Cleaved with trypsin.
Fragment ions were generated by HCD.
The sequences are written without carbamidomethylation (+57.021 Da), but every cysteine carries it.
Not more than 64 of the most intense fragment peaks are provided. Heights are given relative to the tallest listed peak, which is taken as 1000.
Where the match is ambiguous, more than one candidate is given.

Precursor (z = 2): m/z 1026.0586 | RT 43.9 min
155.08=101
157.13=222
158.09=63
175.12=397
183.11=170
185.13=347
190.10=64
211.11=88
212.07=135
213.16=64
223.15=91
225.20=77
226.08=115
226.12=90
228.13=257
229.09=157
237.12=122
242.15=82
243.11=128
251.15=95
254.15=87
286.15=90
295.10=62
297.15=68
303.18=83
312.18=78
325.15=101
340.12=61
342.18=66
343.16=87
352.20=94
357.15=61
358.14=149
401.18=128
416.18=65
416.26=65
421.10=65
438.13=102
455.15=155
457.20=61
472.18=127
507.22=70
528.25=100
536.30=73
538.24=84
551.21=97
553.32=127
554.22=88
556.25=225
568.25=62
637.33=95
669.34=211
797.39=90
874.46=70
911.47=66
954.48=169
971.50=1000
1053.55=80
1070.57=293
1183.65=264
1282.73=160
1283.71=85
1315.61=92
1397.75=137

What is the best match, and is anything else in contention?
LALNNQDVIVPGYTHLQR
Reliability: 0.99

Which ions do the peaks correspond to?
- 971.50: y8
- 175.12: y1
- 185.13: b2
- 1070.57: y9
- 1183.65: y10
- 228.13: int(LN)
- 556.25: int(PGYTH)
- 157.13: a2
- 669.34: int(PGYTHL)
- 954.48: y8-NH3
- 1282.73: y11
- 229.09: int(NN)
- 358.14: int(NQD)
- 1397.75: b13
- 243.11: int(NQ)
- 472.18: int(NNQD)
- 553.32: y4
- 155.08: int(PG)
- 251.15: int(HL)
- 637.33: b6-NH3
- 352.20: int(THL)
- 223.15: int(HL-CO)
- 286.15: y2-NH3
- 343.16: int(QDV)
- 303.18: y2
- 242.15: int(LQ)
- 1053.55: y9-NH3
- 536.30: y4-NH3
- 874.46: y7
- 342.18: int(LNN)
- 416.26: y3
- 213.16: int(VI)
- 158.09: y1-NH3
- 457.20: int(NQDV)
- 357.15: int(NNQ)

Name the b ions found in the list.
b2 and b13.

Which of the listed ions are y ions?
y1, y2, y3, y4, y7, y8, y9, y10 and y11.